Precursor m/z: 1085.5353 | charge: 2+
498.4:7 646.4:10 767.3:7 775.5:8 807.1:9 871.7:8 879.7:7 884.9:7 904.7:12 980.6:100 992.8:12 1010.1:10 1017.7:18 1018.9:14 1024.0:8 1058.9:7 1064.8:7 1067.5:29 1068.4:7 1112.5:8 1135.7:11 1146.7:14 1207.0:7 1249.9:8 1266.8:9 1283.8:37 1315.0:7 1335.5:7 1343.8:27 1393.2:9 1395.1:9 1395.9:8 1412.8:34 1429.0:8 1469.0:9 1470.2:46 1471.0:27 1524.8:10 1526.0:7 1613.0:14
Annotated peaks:
m/z 646.4: y6
m/z 775.5: y7
m/z 807.1: y14++
m/z 871.7: y15++
m/z 904.7: y8
m/z 992.8: y17++
m/z 1017.7: y9
m/z 1018.9: y9 iso1
m/z 1135.7: b10-H2O
m/z 1146.7: y10
m/z 1266.8: b11
m/z 1283.8: y11
m/z 1412.8: y12
m/z 1524.8: b13
m/z 1613.0: y14
Assignment: SVEIESIEHELEESIASLR (confidence 90%)
Modified residues: none | Molecular formula: C92H152N24O36 | Calculated mass: 2169.0801 Da | Matched intensity: 36% | Backbone bonds with an ion: 10 of 18 | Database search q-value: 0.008 | Protein's organism: Staphylococcus aureus

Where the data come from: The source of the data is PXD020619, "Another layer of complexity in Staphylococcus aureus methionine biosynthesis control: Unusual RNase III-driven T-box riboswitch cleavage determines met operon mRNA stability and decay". In terms of species, the sample is from Staphylococcus aureus subsp. aureus str. Newman. Sample conditions: strain: Newman; material: cells; medium: chemically defined medium without methionine; treatment: methionine addition after methionine deprivation; dose: 10 mM methionine. Peptides were generated by digestion with trypsin. Expect fragment mass errors of up to 0.5 m/z.